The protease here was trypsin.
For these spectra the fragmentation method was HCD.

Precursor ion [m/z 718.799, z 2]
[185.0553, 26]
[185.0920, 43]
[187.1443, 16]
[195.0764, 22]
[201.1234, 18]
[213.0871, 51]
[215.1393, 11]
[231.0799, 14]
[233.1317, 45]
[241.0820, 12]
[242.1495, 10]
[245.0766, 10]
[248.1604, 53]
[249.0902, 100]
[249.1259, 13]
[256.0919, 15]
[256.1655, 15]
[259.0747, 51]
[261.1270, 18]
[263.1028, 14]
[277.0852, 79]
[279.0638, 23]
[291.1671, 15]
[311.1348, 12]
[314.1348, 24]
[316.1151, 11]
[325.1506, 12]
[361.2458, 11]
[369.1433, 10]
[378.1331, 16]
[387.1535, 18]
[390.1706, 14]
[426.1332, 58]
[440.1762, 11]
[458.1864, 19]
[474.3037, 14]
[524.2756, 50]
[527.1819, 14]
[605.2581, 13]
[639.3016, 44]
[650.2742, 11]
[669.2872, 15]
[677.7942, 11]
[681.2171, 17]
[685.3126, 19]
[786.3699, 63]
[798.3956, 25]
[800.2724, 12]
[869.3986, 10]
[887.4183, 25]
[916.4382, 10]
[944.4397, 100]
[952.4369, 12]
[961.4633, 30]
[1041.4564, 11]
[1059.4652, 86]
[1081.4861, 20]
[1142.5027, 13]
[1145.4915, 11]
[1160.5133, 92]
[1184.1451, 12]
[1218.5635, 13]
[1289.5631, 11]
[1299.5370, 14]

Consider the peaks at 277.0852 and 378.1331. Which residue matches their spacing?
The gap equals 101.0479 and corresponds to threonine (T), which has a residue mass of 101.0477.

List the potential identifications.
M[Oxidation]ETDGTFDM[Dioxidation]ITK (0.90)

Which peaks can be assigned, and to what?
248.1604 = y2; 361.2458 = y3; 524.2756 = y4; 639.3016 = y5; 786.3699 = y6; 887.4183 = y7; 944.4397 = y8; 1059.4652 = y9; 1160.5133 = y10; 1289.5631 = y11; 277.0852 = b2; 378.1331 = b3; 1041.4564 = y9-18; 1142.5027 = y10-18; 213.0871 = b2-64; 259.0747 = b2-18; 314.1348 = b3-64; 249.0902 = a2; 187.1443 = int IT-28; 215.1393 = int IT; 263.1028 = int FD; 279.0638 = int DM[Dioxidation]; 426.1332 = int FDM[Dioxidation]; 527.1819 = int TFDM[Dioxidation]

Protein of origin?
Small ribosomal subunit protein uS2 (rpsB, Q8KBK6), residues 121 to 132.